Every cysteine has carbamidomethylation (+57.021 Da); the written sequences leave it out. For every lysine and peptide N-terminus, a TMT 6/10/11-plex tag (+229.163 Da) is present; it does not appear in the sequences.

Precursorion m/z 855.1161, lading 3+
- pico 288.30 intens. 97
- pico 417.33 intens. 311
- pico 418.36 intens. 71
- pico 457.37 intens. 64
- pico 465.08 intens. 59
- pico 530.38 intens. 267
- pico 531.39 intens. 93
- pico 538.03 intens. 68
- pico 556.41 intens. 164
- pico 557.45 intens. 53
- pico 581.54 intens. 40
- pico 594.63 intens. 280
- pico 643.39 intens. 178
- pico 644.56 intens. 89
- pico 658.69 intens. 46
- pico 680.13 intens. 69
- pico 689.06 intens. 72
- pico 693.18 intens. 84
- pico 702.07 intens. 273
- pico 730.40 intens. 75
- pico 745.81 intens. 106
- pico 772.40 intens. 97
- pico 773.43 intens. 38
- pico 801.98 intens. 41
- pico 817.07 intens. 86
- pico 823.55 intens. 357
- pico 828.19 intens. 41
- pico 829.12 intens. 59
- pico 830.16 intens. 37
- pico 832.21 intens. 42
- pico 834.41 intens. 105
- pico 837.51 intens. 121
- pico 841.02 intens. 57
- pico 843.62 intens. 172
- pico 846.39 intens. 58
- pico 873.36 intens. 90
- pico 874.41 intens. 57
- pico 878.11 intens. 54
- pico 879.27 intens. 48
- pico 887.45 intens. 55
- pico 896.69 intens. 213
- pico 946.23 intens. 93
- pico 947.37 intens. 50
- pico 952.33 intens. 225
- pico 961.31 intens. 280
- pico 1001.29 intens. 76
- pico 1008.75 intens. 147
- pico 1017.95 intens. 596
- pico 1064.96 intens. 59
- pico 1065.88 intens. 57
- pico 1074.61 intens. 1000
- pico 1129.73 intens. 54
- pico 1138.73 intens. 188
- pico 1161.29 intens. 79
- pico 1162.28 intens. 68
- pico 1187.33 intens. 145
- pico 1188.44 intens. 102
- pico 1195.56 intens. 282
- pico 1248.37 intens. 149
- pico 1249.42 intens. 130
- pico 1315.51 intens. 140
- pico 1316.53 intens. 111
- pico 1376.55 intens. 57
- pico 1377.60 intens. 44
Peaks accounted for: 288.30 is y2 +LR | 417.33 is y3 +E | 530.38 is y4 +I | 772.40 is y6 +EI | 873.36 is y7 +T | 581.54 is y9(2+) +CQ | 1248.37 is y10 +S | 1376.55 is y11 +Q | 689.06 is y11(2+) | 745.81 is y12(2+) +L | 457.37 is b2 +QV | 556.41 is b3 +V | 730.40 is b5 +SS | 1074.61 is b8 +SEQ | 1315.51 is b10 +LQ | 702.07 is b11(2+) +S | 896.69 is b14(2+) +CQT | 1017.95 is b16(2+) +EI | 1138.73 is b18(2+) +IE | 1195.56 is b19(2+) +L | 887.45 is b14-H2O(2+) | 1008.75 is b16-H2O(2+) | 1129.73 is b18-H2O(2+) | 643.39 is y5 or b4 | 961.31 is y16(2+) or b15(2+) | 418.36 is y3+i | 531.39 is y4+i | 557.45 is b3+i | 773.43 is y6+i | 874.41 is y7+i | 1249.42 is y10+i | 1316.53 is b10+i | 1377.60 is y11+i
Interpretation: QVVSSSEQLQSCQTEIIELR [firm, 99%]
Explained intensity: 66% | Bonds covered: 13 of 19 | Observed mass: 2562.326 Da | Residues whose order the peaks leave open: Q1-V2, S6-Q8, C12-Q13, E15-I16

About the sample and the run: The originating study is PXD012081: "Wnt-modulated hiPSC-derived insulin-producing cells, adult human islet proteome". The sample originates from Homo sapiens. The study tests whether modulating Wnt signalling (WNT3A, WNT4, WNT5A, WNT5B, WNT5A plus WNT5B, or the tankyrase inhibitor G007-LK) helps hiPSC-derived stage 7 insulin-producing cells mature toward adult human islets. Cells from three hiPSC lines at stages S6, S7 day 7, S7 day 14 and Wnt-modulated S7 cells, together with pooled adult human islets, were compared by TMT 11-plex global proteomics. Each LC-MS run is one basic-pH fraction of a multiplexed pool, so each run holds all conditions. Experimental condition: run type: fraction series; material: hiPSC-derived pancreatic endocrine cells and adult pancreatic islets (mixed in TMT pool); extract: basic pH reversed-phase peptide fraction. Proteins were cut into peptides with trypsin. Fragmentation: CID; instrument: Orbitrap Fusion. Fragment m/z values are accurate only to about 0.5.